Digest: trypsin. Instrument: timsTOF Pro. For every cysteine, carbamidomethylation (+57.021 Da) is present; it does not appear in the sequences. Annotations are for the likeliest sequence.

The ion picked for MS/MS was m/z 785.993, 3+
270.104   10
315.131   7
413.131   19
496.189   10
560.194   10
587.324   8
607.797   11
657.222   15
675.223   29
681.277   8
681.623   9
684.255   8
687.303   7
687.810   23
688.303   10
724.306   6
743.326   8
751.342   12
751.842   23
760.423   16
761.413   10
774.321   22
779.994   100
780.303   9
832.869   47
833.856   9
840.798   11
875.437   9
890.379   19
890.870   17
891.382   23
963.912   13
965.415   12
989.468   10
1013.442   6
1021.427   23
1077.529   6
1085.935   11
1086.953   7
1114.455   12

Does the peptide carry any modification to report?
No, nothing to report.

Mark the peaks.
  315.13 b(3)+
  413.13 b(4)-NH3+
  560.19 b(5)-NH3+
  675.22 b(6)-NH3+
  684.26 b(11)++
  687.30 y(11)++
  724.31 y(17)+++
  751.34 y(12)++
  760.42 y(6)+
  779.99 precursor-H2O+++
  780.30 precursor-NH3+++
  832.87 y(13)++
  840.80 b(14)-NH3++
  875.44 y(7)+
  890.38 y(14)++
  963.91 y(15)++
  989.47 y(8)+
  1021.43 y(16)++
  1085.94 y(17)++
  1114.46 y(18)++

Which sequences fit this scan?
QGEDFDYQCHSNDTWGQIR [99%]